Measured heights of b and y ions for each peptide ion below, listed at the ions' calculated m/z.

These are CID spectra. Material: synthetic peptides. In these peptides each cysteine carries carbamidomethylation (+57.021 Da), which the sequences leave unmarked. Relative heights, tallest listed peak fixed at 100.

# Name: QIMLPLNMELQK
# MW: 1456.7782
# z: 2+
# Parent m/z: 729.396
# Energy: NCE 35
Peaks
(242.150 4) b2,
(373.190 9) b3,
(388.255 2) y3,
(486.274 23) b4,
(517.298 5) y4,
(543.305 7) y9++,
(608.825 3) y10++,
(648.339 7) y5,
(665.367 2) y11++,
(696.411 3) b6,
(762.381 6) y6,
(810.454 5) b7,
(875.466 2) y7,
(972.518 100) y8,
(1070.537 1) b9,
(1085.602 9) y9,
(1216.643 16) y10,
(1311.680 1) b11
END

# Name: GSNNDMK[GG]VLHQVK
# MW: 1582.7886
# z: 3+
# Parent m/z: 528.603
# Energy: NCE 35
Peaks
(246.181 2) y2,
(256.153 5) y4++,
(259.104 1) b3,
(312.695 10) y5++,
(362.229 16) y6++,
(373.147 9) b4,
(374.240 7) y3,
(431.180 2) b7++,
(480.714 80) b8++,
(483.298 19) y7++,
(488.174 8) b5,
(511.299 100) y4,
(548.818 40) y8++,
(605.785 5) b10++,
(606.332 51) y9++,
(619.214 3) b6,
(624.383 18) y5,
(663.353 61) y10++,
(669.815 5) b11++,
(719.349 14) b12++,
(720.375 99) y11++,
(723.451 8) y6,
(763.891 2) y12++,
(861.352 5) b7,
(960.420 4) b8
END

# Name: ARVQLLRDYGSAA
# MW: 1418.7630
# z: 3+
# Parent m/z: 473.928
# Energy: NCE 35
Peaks
(161.092 3) y2,
(419.275 1) b7++,
(468.209 12) y5,
(558.320 4) b9++,
(586.830 6) b10++,
(630.346 29) b11++,
(665.865 100) b12++
END

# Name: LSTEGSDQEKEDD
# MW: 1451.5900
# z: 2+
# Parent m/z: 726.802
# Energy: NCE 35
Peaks
(249.072 6) y2,
(378.114 4) y3,
(431.214 6) b4,
(488.235 4) b5,
(506.209 30) y4,
(511.699 2) y9++,
(575.267 3) b6,
(576.220 3) y10++,
(602.770 16) b11++,
(626.744 52) y11++,
(635.252 17) y5,
(660.284 100) b12++,
(670.260 14) y12++,
(690.294 15) b7,
(763.310 12) y6,
(818.353 6) b8,
(878.337 18) y7,
(947.395 18) b9,
(965.369 18) y8,
(1022.391 58) y9,
(1075.490 17) b10,
(1151.433 14) y10,
(1204.533 22) b11,
(1252.481 11) y11,
(1339.513 3) y12
END

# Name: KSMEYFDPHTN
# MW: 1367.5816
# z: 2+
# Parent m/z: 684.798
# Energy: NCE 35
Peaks
(371.167 2) y3,
(451.192 10) b7++,
(468.220 56) y4,
(568.247 3) b9++,
(583.247 1) y5,
(618.771 7) b10++,
(639.281 2) b5,
(786.349 3) b6,
(893.379 2) y7,
(901.376 100) b7,
(1135.488 2) b9,
(1240.494 2) y10
END

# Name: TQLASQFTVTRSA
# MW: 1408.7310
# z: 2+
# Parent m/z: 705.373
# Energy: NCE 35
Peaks
(230.114 18) b2,
(333.188 17) y3,
(343.198 20) b3,
(414.235 12) b4,
(434.236 56) y4,
(498.759 2) y9++,
(501.267 5) b5,
(533.304 20) y5,
(534.278 9) y10++,
(590.820 12) y11++,
(617.333 69) b11++,
(629.325 13) b6,
(634.352 38) y6,
(654.849 4) y12++,
(660.849 100) b12++,
(776.394 14) b7,
(781.420 37) y7,
(877.441 12) b8,
(909.479 18) y8,
(976.510 27) b9,
(996.511 52) y9,
(1067.548 40) y10,
(1077.557 9) b10,
(1180.632 45) y11,
(1233.659 3) b11
END